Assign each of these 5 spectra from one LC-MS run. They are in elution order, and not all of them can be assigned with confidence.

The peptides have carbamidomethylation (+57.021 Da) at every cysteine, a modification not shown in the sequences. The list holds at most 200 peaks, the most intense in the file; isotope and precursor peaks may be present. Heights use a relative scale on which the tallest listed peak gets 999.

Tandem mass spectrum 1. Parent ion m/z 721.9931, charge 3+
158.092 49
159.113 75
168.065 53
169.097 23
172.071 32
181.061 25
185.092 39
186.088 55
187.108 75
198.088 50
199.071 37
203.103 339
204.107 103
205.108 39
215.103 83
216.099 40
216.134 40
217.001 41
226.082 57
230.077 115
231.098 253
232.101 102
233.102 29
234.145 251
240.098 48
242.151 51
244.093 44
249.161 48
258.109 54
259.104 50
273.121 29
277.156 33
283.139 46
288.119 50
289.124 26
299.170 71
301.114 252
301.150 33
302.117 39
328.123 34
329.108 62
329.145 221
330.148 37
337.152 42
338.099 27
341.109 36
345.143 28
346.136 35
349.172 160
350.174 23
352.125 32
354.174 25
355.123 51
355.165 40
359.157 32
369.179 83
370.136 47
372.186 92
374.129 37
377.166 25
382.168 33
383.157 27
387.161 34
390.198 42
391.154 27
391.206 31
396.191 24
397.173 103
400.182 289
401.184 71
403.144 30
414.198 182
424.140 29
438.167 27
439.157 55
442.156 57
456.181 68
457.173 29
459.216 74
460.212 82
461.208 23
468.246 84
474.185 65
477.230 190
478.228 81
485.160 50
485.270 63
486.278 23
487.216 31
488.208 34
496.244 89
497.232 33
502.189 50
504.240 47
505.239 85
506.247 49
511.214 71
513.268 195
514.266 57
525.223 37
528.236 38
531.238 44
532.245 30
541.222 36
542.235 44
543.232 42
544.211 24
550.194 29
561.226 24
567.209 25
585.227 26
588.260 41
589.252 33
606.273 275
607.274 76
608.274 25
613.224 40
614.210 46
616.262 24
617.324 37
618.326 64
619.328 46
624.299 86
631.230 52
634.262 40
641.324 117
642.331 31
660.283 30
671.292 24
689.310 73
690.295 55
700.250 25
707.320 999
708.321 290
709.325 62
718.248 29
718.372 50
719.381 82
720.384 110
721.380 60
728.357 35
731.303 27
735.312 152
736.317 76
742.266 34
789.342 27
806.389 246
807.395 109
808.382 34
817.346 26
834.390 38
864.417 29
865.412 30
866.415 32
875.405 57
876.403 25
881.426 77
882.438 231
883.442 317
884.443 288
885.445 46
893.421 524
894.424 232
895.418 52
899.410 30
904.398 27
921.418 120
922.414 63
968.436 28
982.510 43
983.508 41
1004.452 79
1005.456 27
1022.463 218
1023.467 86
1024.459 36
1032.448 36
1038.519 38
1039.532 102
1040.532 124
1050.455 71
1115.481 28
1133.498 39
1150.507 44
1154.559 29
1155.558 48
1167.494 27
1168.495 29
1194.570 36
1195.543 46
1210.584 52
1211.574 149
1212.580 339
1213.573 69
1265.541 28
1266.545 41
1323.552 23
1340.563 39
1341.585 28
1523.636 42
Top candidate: VDNALQS(+27.99)GNSQESVTEQDSK
Assignment confidence: 60%
Also possible: VDNALQSGNS(+27.99)QESVTEQDSK, probability 30%
The peaks do not settle the modification site.
Precursor neutral mass: 2162.957 Da
Fragment ions (best match): y_2 at 234.145; y_3 at 349.172; y_4 at 477.230; y_5 at 606.273; y_6 at 707.320; y_7 at 806.389; y_8 at 893.421; y_9 at 1022.463; y_14 at 1523.636; b_2 at 215.103; b_3 at 329.145; b_4 at 400.182; b_5 at 513.268; b_6 at 641.324; y_2-H2O at 216.134; y_4-H2O at 459.216; y_5-H2O at 588.260; y_5-NH3 at 589.252; y_6-H2O at 689.310; y_6-NH3 at 690.295; y_8-H2O at 875.405; y_9-H2O at 1004.452; y_10-NH3 at 1133.498; y_15-H2O(2+) at 817.346; b_4-H2O at 382.168; b_4-NH3 at 383.157; b_5-NH3 at 496.244; b_6-NH3 at 624.299; b_13-H2O at 1340.563; a_2 at 187.108; a_3 at 301.150; a_4 at 372.186; a_5 at 485.270; NA-CO internal at 158.092; GN internal at 172.071; NA internal at 186.088; SQ-H2O internal at 198.088; TE-CO internal at 203.103; SQ internal at 216.099; QS(+27.99)-H2O internal at 226.082; DN internal at 230.077; TE internal at 231.098; QE-H2O internal at 240.098; LQ internal at 242.151; QS(+27.99) internal at 244.093; QE internal at 258.109; GNS internal at 259.104; NAL internal at 299.170; DNA internal at 301.114; SQE internal at 345.143; TEQ internal at 359.157; S(+27.99)GNS internal at 374.129; GNSQ internal at 387.161; DNAL internal at 414.198; TEQD internal at 474.185; TE-CO internal isotope at 204.107; TE internal isotope at 232.101; TE internal 2nd isotope at 233.102; DNA internal isotope at 302.117; b_3 isotope at 330.148; y_3 isotope at 350.174; b_4 isotope at 401.184; a_5 isotope at 486.278; b_5 isotope at 514.266; y_5 isotope at 607.274; y_5 2nd isotope at 608.274; b_6 isotope at 642.331; y_6 isotope at 708.321; y_6 2nd isotope at 709.325; y_7 isotope at 807.395; y_8-H2O isotope at 876.403; y_8 isotope at 894.424; y_9-H2O isotope at 1005.456; y_9 isotope at 1023.467

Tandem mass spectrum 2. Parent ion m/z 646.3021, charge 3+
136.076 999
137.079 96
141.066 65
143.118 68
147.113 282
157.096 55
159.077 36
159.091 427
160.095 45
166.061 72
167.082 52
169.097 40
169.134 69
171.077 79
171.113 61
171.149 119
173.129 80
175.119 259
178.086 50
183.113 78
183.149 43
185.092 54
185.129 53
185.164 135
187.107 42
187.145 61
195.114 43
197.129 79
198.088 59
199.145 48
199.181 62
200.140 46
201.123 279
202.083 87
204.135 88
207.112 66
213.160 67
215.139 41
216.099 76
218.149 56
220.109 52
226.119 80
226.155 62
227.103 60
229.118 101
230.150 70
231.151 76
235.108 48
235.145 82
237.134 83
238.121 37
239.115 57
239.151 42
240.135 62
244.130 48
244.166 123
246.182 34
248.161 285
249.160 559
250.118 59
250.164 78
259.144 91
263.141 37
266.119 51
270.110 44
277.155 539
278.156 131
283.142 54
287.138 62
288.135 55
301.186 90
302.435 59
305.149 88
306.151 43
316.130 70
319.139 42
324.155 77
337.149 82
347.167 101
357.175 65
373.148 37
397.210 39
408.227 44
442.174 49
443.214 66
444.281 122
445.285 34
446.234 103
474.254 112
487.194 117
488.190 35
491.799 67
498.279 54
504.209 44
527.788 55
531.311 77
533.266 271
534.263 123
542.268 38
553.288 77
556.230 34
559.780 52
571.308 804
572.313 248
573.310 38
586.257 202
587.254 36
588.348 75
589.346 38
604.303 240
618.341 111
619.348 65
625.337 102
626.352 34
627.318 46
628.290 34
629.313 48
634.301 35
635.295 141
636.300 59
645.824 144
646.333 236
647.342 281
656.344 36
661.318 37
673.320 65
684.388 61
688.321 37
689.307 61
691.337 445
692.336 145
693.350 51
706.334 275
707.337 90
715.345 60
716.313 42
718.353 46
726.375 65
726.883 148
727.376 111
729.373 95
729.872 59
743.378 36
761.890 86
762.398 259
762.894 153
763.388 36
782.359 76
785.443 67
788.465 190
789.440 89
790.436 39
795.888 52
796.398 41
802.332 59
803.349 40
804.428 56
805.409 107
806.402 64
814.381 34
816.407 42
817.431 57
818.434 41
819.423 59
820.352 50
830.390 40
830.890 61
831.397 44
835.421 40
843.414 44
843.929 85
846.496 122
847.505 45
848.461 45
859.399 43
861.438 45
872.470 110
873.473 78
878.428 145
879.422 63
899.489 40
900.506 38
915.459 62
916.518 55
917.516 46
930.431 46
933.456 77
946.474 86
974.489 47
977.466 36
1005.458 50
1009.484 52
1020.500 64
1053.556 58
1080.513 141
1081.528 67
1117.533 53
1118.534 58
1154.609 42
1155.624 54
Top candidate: DIQM(+15.99)TQSPST(+27.99)LSASVGDR
Assignment confidence: 65%
Also possible: DIQM(+15.99)TQSPS(+27.99)TLSASVGDR, probability 20%
The peaks do not settle the modification site.
Precursor neutral mass: 1935.884 Da
Fragment ions (best match): y_1 at 175.119; y_3 at 347.167; y_4 at 446.234; y_5 at 533.266; y_6 at 604.303; y_7 at 691.337; y_8 at 804.428; y_9 at 933.456; y_10 at 1020.500; y_11 at 1117.533; b_2 at 229.118; b_3 at 357.175; b_4 at 504.209; b_7 at 820.352; y_7-H2O at 673.320; y_9-H2O at 915.459; y_15-NH3(2+) at 782.359; b_7-H2O at 802.332; a_2 at 201.123; y_7 isotope at 692.336; y_11 isotope at 1118.534

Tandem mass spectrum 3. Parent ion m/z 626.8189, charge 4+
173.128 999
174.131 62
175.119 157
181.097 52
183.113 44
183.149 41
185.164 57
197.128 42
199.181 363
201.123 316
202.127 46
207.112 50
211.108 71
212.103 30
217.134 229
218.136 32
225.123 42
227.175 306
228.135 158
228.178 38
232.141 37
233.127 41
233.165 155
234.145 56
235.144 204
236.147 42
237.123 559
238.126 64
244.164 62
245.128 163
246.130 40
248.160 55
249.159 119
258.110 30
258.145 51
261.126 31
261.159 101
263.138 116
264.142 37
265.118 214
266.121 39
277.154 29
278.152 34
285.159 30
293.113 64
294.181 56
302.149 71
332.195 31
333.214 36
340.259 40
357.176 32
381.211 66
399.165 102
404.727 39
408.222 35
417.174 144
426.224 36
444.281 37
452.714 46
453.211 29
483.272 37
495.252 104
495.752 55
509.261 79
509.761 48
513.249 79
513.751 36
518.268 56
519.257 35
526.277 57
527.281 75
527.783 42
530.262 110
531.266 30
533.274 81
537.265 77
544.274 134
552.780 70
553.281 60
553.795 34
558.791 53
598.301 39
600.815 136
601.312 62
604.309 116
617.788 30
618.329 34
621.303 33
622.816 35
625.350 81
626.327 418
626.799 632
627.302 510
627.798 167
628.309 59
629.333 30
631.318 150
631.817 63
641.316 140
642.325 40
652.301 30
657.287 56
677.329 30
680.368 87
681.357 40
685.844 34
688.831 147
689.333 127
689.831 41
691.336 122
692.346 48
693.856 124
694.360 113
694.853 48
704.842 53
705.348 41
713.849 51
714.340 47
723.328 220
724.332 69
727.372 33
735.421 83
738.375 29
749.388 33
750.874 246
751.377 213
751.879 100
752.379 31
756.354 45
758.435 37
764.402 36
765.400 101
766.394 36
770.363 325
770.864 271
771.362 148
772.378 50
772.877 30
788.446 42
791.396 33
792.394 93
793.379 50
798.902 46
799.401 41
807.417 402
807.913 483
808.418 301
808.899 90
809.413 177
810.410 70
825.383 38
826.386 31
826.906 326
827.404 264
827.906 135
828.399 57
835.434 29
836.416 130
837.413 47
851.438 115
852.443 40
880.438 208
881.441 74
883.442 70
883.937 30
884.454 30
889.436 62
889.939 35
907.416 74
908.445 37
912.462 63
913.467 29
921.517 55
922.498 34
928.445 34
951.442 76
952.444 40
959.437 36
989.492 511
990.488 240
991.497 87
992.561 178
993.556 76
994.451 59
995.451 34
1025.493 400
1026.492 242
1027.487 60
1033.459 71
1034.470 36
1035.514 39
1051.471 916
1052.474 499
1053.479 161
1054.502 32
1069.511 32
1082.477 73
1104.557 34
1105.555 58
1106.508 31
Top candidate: no reliable match
Precursor neutral mass: 2503.246 Da

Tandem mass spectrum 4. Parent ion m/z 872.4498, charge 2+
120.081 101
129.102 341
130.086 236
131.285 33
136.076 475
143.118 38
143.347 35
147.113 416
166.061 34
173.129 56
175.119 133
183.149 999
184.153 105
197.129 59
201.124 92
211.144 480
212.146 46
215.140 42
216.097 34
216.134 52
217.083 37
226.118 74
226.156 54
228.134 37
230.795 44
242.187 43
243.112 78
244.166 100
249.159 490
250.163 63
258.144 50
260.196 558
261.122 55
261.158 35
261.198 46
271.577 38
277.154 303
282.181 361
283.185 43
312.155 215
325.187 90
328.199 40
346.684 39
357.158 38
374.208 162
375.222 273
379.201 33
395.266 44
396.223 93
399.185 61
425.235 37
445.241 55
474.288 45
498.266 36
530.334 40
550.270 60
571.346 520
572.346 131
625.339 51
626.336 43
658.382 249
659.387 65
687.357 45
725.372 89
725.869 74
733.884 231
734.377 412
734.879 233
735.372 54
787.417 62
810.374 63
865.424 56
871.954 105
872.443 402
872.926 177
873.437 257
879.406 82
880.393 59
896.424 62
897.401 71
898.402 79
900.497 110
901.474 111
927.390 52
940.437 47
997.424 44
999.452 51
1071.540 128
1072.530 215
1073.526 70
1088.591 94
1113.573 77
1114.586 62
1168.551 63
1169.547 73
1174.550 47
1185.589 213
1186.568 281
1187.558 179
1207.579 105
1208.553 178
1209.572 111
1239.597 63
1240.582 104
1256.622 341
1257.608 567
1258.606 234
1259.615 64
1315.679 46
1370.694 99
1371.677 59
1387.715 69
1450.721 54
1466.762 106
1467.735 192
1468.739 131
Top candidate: LYPIANGNNQ(+0.98)SPVDIK
Assignment confidence: 90%
Monoisotopic mass: 1742.8839 Da
From protein: Carbonic anhydrase 1 (CA1, P00915)
Precursor neutral mass: 1742.885 Da
Fragment ions: y_1 at 147.113; y_2 at 260.196; y_3 at 375.222; y_4 at 474.288; y_5 at 571.346; y_6 at 658.382; y_7 at 787.417; y_8 at 901.474; y_10 at 1072.530; y_11 at 1186.568; y_12 at 1257.608; y_13 at 1370.694; y_14 at 1467.735; y_14(2+) at 734.377; b_2 at 277.154; b_3 at 374.208; y_1-H2O at 129.102; y_1-NH3 at 130.086; y_2-H2O at 242.187; y_11-H2O at 1168.551; y_11-NH3 at 1169.547; y_12-H2O at 1239.597; y_12-NH3 at 1240.582; y_14-NH3 at 1450.721; y_14-H2O(2+) at 725.372; a_2 at 249.159; PI-CO internal at 183.149; PV internal at 197.129; PI internal at 211.144; Q(+0.98)S internal at 217.083; YP internal at 261.122; PIA internal at 282.181; PVD internal at 312.155; PIAN internal at 396.223; SPVD internal at 399.185; YPIA internal at 445.241; imm(Y) at 136.076; PI-CO internal isotope at 184.153; PI internal isotope at 212.146; a_2 isotope at 250.163; y_2 isotope at 261.198; PIA internal isotope at 283.185; y_5 isotope at 572.346; y_6 isotope at 659.387; y_14-H2O(2+) isotope at 725.869; y_14(2+) isotope at 734.879; y_10 isotope at 1073.526; y_12 isotope at 1258.606; y_12 2nd isotope at 1259.615; y_14 isotope at 1468.739

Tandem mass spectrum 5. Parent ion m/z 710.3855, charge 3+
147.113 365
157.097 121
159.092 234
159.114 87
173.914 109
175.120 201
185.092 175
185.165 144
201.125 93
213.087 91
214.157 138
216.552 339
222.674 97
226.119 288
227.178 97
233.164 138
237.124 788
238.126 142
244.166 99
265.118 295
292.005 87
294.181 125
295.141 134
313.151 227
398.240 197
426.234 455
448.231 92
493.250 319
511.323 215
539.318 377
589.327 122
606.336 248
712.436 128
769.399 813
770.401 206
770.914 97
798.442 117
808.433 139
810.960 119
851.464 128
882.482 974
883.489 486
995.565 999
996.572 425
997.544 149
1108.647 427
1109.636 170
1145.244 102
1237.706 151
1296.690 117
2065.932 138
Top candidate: FIISRDNAKNSLYLQMSK as its M+1 isotope
Assignment confidence: 65%
Precursor neutral mass: 2128.135 Da (M+1 peak)
Fragment ions: y_1 at 147.113; y_4 at 493.250; y_5 at 606.336; y_6 at 769.399; y_7 at 882.482; a_2 at 233.164; y_6 isotope at 770.401; y_7 isotope at 883.489

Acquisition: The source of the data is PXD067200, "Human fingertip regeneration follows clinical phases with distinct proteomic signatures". The specimen is from Homo sapiens. The peptides result from digestion with trypsin. Note that the instrument was Q Exactive HF.